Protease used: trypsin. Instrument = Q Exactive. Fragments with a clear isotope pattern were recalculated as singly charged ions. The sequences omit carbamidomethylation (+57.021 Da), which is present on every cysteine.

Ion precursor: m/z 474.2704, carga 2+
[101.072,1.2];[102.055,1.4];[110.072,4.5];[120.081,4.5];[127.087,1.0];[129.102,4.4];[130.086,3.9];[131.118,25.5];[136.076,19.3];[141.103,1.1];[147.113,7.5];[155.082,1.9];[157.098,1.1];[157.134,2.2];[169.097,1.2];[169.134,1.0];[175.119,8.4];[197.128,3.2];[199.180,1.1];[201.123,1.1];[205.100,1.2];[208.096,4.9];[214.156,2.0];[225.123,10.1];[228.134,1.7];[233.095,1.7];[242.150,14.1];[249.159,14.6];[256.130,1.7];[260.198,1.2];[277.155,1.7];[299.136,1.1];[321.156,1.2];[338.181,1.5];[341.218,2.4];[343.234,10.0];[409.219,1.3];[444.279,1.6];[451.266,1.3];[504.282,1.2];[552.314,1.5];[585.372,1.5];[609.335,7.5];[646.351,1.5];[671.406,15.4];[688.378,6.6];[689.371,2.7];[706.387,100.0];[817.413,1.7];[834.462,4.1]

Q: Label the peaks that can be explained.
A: 175.119 is y1 | 338.181 is y2 | 451.266 is y3 | 552.314 is y4 | 609.335 is y5 | 706.387 is y6 | 242.150 is b2 | 321.156 is y2-17 | 688.378 is y6-18 | 817.413 is y7-17 | 225.123 is b2-17 | 214.156 is a2 | 127.087 is int PG-28 | 155.082 is int PG | 249.159 is int LY-28 | 256.130 is int PGT | 277.155 is int LY | 101.072 is immonium Q | 136.076 is immonium Y

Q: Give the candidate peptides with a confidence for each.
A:
1) LQPGTLYR, secure, 99%

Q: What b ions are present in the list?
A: b2.

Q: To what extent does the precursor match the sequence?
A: Theoretical m/z = 474.2691, thus error = +2.8 ppm.

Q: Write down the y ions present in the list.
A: y1, y2, y3, y4, y5 and y6.

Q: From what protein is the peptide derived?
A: Fibronectin (fn1b, A2CEW3), residues 969 to 976 (other genes whose proteins hold it: 1).